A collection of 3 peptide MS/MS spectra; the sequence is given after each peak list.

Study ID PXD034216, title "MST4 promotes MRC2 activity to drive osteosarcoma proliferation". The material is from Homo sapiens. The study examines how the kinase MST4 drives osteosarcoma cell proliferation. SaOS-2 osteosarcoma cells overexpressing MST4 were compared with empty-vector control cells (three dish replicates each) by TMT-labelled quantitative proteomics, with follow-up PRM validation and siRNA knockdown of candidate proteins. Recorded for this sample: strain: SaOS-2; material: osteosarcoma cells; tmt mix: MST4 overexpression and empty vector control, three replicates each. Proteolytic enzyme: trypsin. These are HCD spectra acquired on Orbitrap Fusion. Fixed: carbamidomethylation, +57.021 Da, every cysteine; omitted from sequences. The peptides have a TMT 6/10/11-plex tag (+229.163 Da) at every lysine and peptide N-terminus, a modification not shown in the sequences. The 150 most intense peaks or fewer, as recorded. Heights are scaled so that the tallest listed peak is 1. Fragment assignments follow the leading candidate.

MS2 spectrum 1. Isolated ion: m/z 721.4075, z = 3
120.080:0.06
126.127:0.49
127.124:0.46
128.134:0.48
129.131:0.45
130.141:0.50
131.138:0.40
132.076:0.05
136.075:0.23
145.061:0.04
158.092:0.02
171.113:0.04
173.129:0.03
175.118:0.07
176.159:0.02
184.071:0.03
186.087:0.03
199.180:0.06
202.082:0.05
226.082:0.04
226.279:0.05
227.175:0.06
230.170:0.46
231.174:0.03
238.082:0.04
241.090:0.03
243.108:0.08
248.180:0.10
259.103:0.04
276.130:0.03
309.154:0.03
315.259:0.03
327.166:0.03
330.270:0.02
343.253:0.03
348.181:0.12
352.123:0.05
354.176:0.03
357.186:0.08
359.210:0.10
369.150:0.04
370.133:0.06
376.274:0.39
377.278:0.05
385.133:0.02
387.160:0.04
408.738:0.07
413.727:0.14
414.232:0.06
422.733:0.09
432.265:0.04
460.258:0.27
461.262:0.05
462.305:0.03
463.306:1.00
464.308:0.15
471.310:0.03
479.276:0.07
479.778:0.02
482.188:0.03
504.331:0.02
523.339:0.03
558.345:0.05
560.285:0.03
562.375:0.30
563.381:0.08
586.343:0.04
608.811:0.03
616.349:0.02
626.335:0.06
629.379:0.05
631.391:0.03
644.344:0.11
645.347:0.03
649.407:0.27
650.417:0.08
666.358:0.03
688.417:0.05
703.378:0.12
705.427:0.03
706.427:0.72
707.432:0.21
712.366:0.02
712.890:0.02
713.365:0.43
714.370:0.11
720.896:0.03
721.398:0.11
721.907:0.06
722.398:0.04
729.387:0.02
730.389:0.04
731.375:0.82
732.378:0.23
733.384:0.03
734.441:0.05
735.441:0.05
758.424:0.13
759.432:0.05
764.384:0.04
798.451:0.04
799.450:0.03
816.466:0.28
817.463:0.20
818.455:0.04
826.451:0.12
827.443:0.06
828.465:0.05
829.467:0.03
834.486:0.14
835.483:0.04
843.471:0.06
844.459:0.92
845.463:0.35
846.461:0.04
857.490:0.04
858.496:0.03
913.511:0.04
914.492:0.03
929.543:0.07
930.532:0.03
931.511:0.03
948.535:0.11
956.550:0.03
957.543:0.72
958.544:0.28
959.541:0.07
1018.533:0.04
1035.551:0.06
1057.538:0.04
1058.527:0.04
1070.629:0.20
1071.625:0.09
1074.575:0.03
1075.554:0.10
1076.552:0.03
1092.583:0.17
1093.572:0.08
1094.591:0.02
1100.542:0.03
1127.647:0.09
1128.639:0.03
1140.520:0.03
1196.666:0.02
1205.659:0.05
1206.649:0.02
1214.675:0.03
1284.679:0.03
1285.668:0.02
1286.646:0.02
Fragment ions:
376.274: y_1
463.306: y_2
562.375: y_3
649.407: y_4
706.427: y_5
834.486: y_6
948.535: y_7
1035.551: y_8
1092.583: y_9
1205.659: y_10
359.210: b_1
460.258: b_2
644.344: b_4
731.375: b_5
844.459: b_6
957.543: b_7
1070.629: b_8
1127.647: b_9
1214.675: b_10
631.391: y_4-H2O
688.417: y_5-H2O
408.738: y_6-H2O++
1018.533: y_8-NH3
1074.575: y_9-H2O
1075.554: y_9-NH3
843.471: y_15-NH3++
626.335: b_4-H2O
713.365: b_5-H2O
826.451: b_6-H2O
1196.666: b_10-H2O
432.265: a_2
616.349: a_4
703.378: a_5
816.466: a_6
929.543: a_7
145.061: internal GS
158.092: internal QG-CO
171.113: internal LG
184.071: internal SN-H2O
186.087: internal QG
199.180: internal IL-CO
202.082: internal SN
227.175: internal IL
241.090: internal GSN-H2O
243.108: internal NQ
259.103: internal GSN
387.160: internal GSNQ
230.170: tag ion
126.127: reporter ion
127.124: reporter ion
128.134: reporter ion
129.131: reporter ion
130.141: reporter ion
131.138: reporter ion
231.174: tag ion iso1
377.278: y_1 iso1
461.262: b_2 iso1
464.308: y_2 iso1
563.381: y_3 iso1
645.347: b_4 iso1
707.432: y_5 iso1
714.370: b_5-H2O iso1
732.378: b_5 iso1
733.384: b_5 iso2
817.463: a_6 iso1
835.483: y_6 iso1
845.463: b_6 iso1
846.461: b_6 iso2
958.544: b_7 iso1
959.541: b_7 iso2
1071.625: b_8 iso1
1076.552: y_9-NH3 iso1
Top candidate: ETPSSILLGSNQGSVSK
Probability: 0.99
PTMs: only the fixed ones
Theoretical neutral mass: 2161.1996 Da
Order taken from the database: P3-S4

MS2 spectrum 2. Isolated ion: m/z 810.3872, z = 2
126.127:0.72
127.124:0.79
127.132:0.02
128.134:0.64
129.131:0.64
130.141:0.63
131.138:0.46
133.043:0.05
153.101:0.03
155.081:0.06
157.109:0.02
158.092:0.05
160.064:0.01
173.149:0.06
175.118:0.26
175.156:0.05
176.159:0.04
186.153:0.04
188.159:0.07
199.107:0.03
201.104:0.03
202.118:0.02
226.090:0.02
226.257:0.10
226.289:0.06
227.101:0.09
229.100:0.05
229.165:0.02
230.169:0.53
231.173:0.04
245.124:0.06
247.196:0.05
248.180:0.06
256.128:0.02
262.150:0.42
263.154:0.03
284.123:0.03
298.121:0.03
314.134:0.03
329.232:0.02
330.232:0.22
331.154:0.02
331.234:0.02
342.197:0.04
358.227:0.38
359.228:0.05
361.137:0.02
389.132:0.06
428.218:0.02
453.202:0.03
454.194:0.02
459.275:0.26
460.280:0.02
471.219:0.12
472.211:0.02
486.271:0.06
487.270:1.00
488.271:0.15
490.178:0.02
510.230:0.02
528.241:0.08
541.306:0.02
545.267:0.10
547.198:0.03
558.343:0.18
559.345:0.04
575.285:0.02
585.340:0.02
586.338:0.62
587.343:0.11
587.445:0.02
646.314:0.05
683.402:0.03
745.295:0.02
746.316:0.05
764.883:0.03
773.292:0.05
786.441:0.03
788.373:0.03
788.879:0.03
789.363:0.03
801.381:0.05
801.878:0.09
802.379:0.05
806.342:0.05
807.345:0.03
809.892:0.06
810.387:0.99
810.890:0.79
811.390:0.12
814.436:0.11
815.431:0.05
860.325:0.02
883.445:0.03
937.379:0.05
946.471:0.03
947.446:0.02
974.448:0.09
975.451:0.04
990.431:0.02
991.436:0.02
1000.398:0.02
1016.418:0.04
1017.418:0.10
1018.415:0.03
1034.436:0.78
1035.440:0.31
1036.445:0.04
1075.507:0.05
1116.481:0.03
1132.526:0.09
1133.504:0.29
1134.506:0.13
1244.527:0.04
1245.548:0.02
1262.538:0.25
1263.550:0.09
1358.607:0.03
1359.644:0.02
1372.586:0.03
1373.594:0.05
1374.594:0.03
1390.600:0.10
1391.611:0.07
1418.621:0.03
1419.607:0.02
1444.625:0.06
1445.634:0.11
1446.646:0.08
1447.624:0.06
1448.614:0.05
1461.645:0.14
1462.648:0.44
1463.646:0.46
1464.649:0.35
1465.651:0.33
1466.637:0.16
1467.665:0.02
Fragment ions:
175.118: y_1
262.150: y_2
545.267: y_5
646.314: y_6
806.342: y_7
937.379: y_8
1034.436: y_9
1133.504: y_10
1262.538: y_11
358.227: b_1
487.270: b_2
586.338: b_3
814.436: b_5
974.448: b_6
1075.507: b_7
1132.526: b_8
1358.607: b_10
157.109: y_1-H2O
158.092: y_1-NH3
245.124: y_2-NH3
471.219: y_4-NH3
528.241: y_5-NH3
1016.418: y_9-H2O
1017.418: y_9-NH3
1116.481: y_10-NH3
1244.527: y_11-H2O
330.232: a_1
459.275: a_2
558.343: a_3
946.471: a_6
801.381: precursor-H2O++
801.878: precursor-NH3++
810.387: precursor++
155.081: internal GP
199.107: internal PE-CO
201.104: internal PM-CO
227.101: internal PE
229.100: internal PM
256.128: internal TGP
284.123: internal GPE
314.134: internal PES
389.132: internal PMC
490.178: internal PMCT
547.198: internal PMCTG
133.043: imm(C(cam))
230.169: tag ion
126.127: reporter ion
127.124: reporter ion
127.132: reporter ion
128.134: reporter ion
129.131: reporter ion
130.141: reporter ion
131.138: reporter ion
231.173: tag ion iso1
263.154: y_2 iso1
331.234: a_1 iso1
359.228: b_1 iso1
460.280: a_2 iso1
488.271: b_2 iso1
559.345: a_3 iso1
587.343: b_3 iso1
802.379: precursor-NH3++ iso1
807.345: y_7 iso1
810.890: precursor++ iso1
811.390: precursor++ iso2
975.451: b_6 iso1
1018.415: y_9-NH3 iso1
1035.440: y_9 iso1
1036.445: y_9 iso2
1134.506: y_10 iso1
1263.550: y_11 iso1
Top candidate: QEVPMCTGPESR
Probability: 0.99
PTMs: only the fixed ones
Theoretical neutral mass: 1618.7646 Da
Order taken from the database: P9-E10

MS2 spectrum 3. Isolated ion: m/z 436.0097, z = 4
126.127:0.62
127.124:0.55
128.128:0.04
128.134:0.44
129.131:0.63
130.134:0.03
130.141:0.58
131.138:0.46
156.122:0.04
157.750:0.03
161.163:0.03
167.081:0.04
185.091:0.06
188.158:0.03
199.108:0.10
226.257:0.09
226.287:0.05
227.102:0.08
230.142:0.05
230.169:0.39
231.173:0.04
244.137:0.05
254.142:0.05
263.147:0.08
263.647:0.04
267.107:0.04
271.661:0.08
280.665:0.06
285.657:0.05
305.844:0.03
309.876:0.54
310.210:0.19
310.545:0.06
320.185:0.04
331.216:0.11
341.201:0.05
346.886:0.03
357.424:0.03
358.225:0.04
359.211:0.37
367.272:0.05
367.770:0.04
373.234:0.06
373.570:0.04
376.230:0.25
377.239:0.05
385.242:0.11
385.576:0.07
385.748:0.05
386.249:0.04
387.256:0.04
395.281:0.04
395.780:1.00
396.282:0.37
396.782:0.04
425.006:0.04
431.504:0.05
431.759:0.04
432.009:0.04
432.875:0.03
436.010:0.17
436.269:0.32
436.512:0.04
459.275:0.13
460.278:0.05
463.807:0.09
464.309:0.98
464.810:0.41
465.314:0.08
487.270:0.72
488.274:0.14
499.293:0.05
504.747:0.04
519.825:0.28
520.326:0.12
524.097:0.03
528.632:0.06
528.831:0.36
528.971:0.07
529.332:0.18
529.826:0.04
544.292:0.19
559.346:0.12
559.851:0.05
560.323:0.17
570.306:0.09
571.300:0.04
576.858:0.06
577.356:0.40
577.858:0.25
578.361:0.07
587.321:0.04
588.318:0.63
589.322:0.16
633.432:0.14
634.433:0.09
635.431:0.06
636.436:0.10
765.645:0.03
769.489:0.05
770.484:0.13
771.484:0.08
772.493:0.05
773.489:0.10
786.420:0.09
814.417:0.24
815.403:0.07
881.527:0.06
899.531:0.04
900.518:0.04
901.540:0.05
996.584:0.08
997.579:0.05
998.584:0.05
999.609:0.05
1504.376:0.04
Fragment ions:
367.272: y_2++
395.780: y_3++
464.309: y_4++
309.876: y_4+++
528.831: y_5++
577.356: y_6++
385.242: y_6+++
359.211: b_1
487.270: b_2
588.318: b_3
814.417: b_5
504.747: b_7++
519.825: y_5-H2O++
570.306: b_3-H2O
331.216: a_1
459.275: a_2
560.323: a_3
786.420: a_5
431.504: precursor-H2O++++
436.010: precursor++++
199.108: internal TP
227.102: internal PE
267.107: internal EH
230.169: tag ion
126.127: reporter ion
127.124: reporter ion
128.128: reporter ion
128.134: reporter ion
129.131: reporter ion
130.134: reporter ion
130.141: reporter ion
131.138: reporter ion
231.173: tag ion iso1
310.210: y_4+++ iso1
310.545: y_4+++ iso2
385.576: y_6+++ iso1
396.282: y_3++ iso1
396.782: y_3++ iso2
431.759: precursor-H2O++++ iso1
432.009: precursor-H2O++++ iso2
460.278: a_2 iso1
464.810: y_4++ iso1
465.314: y_4++ iso2
488.274: b_2 iso1
520.326: y_5-H2O++ iso1
529.332: y_5++ iso1
577.858: y_6++ iso1
578.361: y_6++ iso2
589.322: b_3 iso1
Top candidate: EQTPEHGKK
Probability: 0.99
PTMs: only the fixed ones
Theoretical neutral mass: 1740.0139 Da
Order taken from the database: none